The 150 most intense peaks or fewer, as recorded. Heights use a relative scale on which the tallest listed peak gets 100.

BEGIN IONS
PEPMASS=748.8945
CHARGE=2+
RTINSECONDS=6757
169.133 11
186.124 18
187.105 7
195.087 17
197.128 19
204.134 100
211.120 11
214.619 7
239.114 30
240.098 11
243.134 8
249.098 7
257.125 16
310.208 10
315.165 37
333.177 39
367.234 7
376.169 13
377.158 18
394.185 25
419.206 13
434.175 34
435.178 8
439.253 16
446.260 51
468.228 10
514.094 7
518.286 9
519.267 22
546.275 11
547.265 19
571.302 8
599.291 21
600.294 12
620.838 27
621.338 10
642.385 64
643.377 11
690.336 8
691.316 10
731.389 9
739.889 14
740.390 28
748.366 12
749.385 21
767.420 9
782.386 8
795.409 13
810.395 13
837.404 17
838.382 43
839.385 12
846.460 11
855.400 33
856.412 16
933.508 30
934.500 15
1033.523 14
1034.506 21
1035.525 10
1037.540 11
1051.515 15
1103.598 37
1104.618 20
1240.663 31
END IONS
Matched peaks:
  204.134 y2
  333.177 y3
  446.260 y4
  642.385 y6
  846.460 y8
  933.508 y9
  1103.598 y11
  1240.663 y12
  620.838 y12^2+
  257.125 b2
  394.185 b3
  855.400 b8
  1051.515 b10
  186.124 y2-H2O
  187.105 y2-NH3
  315.165 y3-H2O
  239.114 b2-H2O
  240.098 b2-NH3
  376.169 b3-H2O
  377.158 b3-NH3
  434.175 b4-NH3
  546.275 b5-H2O
  547.265 b5-NH3
  690.336 b7-H2O
  691.316 b7-NH3
  837.404 b8-H2O
  838.382 b8-NH3
  419.206 b8-H2O^2+
  468.228 b9-NH3^2+
  1033.523 b10-H2O
  1034.506 b10-NH3
  739.889 p-H2O^2+
  740.390 p-NH3^2+
  169.133 PV-CO internal
  195.087 HG internal
  197.128 PV internal
  243.134 LE internal
  439.253 PVLE internal
  435.178 b4-NH3 M+1
  621.338 y12^2+ M+1
  839.385 b8-NH3 M+1
Sequence: QQHGISGFPVLEGK
Confidence: 0.99
Precursor error: -2.6 ppm; Explained intensity: 77%; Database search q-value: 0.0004; Taxon: Cupriavidus metallidurans; Observed mass: 1495.774 Da; Peptide ends: one end was not made by the enzyme

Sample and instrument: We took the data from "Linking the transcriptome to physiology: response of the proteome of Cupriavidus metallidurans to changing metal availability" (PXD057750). Sampled organism(s): Cupriavidus metallidurans CH34. Recorded for this sample: medium: Tris-buffered mineral salt medium with sodium gluconate. Protease used: trypsin. Setup: Orbitrap Exploris 480, HCD.